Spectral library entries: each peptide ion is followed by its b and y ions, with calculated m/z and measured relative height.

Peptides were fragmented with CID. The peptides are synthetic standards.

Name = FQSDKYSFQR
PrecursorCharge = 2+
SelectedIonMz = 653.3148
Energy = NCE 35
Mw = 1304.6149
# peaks
276.134 330 b2; 303.178 50 y2; 363.166 60 b3
414.722 80 y6++; 450.246 120 y3; 472.235 50 y7++
478.193 160 b4; 502.230 20 b8++; 515.751 390 y8++
537.278 549 y4; 579.781 100 y9++; 606.288 50 b5
700.341 739 y5; 769.352 130 b6; 828.436 450 y6
856.384 60 b7; 943.463 180 y7; 1003.452 40 b8
1030.495 999 y8; 1131.510 50 b9
$$$$

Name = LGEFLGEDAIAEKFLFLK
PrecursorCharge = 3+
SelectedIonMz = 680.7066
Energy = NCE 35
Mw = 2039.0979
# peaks
300.155 40 b3; 334.213 30 y5++; 447.224 70 b4
498.300 20 y8++; 560.308 90 b5; 590.360 30 y10++
617.329 10 b6; 647.874 60 y11++; 667.418 10 y5
712.395 70 y12++; 740.906 999 y13++; 797.448 410 y14++
870.982 450 y15++; 935.503 250 y16++; 964.014 340 y17++
995.592 10 y8
$$$$

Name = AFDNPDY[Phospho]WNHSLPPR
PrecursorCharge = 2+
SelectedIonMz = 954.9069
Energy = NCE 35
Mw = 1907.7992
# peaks
272.172 20 y2; 334.140 20 b3; 369.224 999 y3
448.183 40 b4; 482.309 150 y4; 545.235 10 b5
569.341 250 y5; 625.279 80 y9++; 660.262 60 b6
682.793 70 y10++; 706.399 210 y6; 714.256 30 b11++
731.319 549 y11++; 770.798 40 b12++; 788.341 490 y12++
820.442 210 y7; 845.854 170 y13++; 903.292 90 b7
919.388 60 y14++; 1006.522 240 y8; 1089.371 60 b8
1203.414 50 b9; 1249.551 170 y9; 1340.473 120 b10
1364.578 50 y10; 1427.505 70 b11; 1461.631 190 y11
1540.589 440 b12; 1575.674 10 y12; 1637.642 20 b13
1690.701 10 y13
$$$$

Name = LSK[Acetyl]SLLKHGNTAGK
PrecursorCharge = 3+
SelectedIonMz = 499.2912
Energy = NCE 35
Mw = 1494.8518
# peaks
186.118 20 b3++; 201.123 70 b2; 204.134 20 y2
275.171 10 y3; 342.675 410 y7++; 371.229 40 b3
376.219 20 y4; 406.766 80 b7++; 458.261 30 b4
463.264 110 y9++; 475.295 40 b8++; 490.262 130 y5
519.806 60 y10++; 547.283 210 y6; 560.827 30 b10++
563.322 539 y11++; 571.345 30 b5; 611.351 10 b11++
646.870 50 b12++; 648.375 999 y12++; 675.380 110 b13++
684.429 410 b6; 691.891 789 y13++; 812.524 40 b7
$$$$

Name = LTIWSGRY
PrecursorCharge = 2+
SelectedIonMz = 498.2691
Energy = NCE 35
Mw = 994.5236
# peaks
182.081 70 y1; 215.139 210 b2; 328.223 30 b3
334.661 20 y5++; 391.203 539 y6++; 395.204 240 y3
407.732 100 b7++; 441.727 30 y7++; 482.236 549 y4
514.302 140 b4; 601.334 80 b5; 658.356 10 b6
668.315 999 y5; 781.399 699 y6; 814.457 130 b7
882.447 60 y7
$$$$

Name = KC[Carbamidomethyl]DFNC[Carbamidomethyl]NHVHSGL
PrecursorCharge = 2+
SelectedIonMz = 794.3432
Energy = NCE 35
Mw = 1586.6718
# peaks
276.155 40 y3; 289.133 50 b2; 404.160 140 b3
413.214 450 y4; 512.283 120 y5; 538.705 80 b8++
551.228 50 b4; 588.240 80 b9++; 592.767 130 y10++
649.342 180 y6; 650.280 60 y11++; 656.769 789 b10++
665.271 100 b5; 700.285 380 b11++; 728.796 330 b12++
730.296 609 y12++; 763.385 150 y7; 825.302 40 b6
923.415 150 y8; 939.345 120 b7; 1037.458 150 y9
1076.404 300 b8; 1175.472 999 b9; 1184.527 320 y10
1299.553 140 y11; 1312.531 20 b10; 1459.584 70 y12
$$$$

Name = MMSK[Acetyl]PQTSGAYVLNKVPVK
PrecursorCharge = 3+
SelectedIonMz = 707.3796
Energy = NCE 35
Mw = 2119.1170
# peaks
263.088 30 b2; 343.234 30 y3; 350.120 10 b3
399.266 10 y7++; 442.302 20 y4; 520.226 40 b4
530.332 10 y9++; 565.850 30 y10++; 594.361 20 y11++
684.440 30 y6; 688.401 30 y13++; 752.430 10 y14++
797.524 20 y7; 800.956 999 y15++; 839.918 10 b15++
886.009 60 y16++; 889.452 50 b16++; 929.525 809 y17++
987.513 30 b18++; 995.046 100 y18++
$$$$

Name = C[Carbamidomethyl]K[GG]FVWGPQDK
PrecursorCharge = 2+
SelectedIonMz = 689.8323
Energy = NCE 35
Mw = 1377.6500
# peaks
262.140 40 y2; 272.640 10 y5++; 390.198 30 y3
403.176 180 b2; 415.214 10 y7++; 418.200 10 b5++
487.251 200 y4; 488.748 40 y8++; 495.237 10 b7++
544.273 999 y5; 550.244 210 b3; 559.266 20 b8++
609.817 30 y9++; 616.779 30 b9++; 649.313 370 b4
730.352 879 y6; 829.420 300 y7; 835.392 410 b5
892.413 80 b6; 976.489 539 y8; 989.466 10 b7
1117.525 40 b8; 1232.552 50 b9
$$$$

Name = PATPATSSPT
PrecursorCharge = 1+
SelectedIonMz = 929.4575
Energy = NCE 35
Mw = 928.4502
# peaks
270.145 34 b3; 367.198 11 b4; 391.182 34 y4
438.235 69 b5; 492.230 34 y5; 539.282 172 b6
563.267 11 y6; 626.314 172 b7; 660.320 999 y7
713.346 861 b8; 761.368 310 y8; 810.399 149 b9
832.405 11 y9
$$$$

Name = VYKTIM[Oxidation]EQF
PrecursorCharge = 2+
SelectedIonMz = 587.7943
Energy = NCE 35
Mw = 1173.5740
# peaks
166.086 20 y1; 263.139 290 b2; 294.145 90 y2
391.234 250 b3; 423.187 150 y3; 441.225 90 b7++
492.282 70 b4; 505.255 999 b8++; 538.260 60 y8++
570.223 669 y4; 605.366 250 b5; 683.307 60 y5
752.401 490 b6; 784.355 689 y6; 881.444 250 b7
912.450 569 y7; 1009.502 370 b8; 1075.513 40 y8
$$$$

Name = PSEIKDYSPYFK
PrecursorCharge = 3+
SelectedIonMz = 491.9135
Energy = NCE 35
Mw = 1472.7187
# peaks
147.113 10 y1; 185.092 50 b2; 278.160 80 b5++
294.181 60 y2; 314.135 100 b3; 321.168 20 y5++
335.674 110 b6++; 417.206 80 b7++; 427.219 120 b4
457.245 40 y3; 460.722 40 b8++; 509.248 20 b9++
524.261 60 y8++; 554.297 340 y4; 555.314 180 b5
580.803 160 y9++; 590.780 20 b10++; 641.329 210 y5
645.324 110 y10++; 664.314 30 b11++; 670.341 20 b6
688.840 999 y11++; 804.393 140 y6; 833.404 10 b7
919.420 140 y7; 920.436 100 b8; 1047.515 20 y8
1180.552 10 b10
$$$$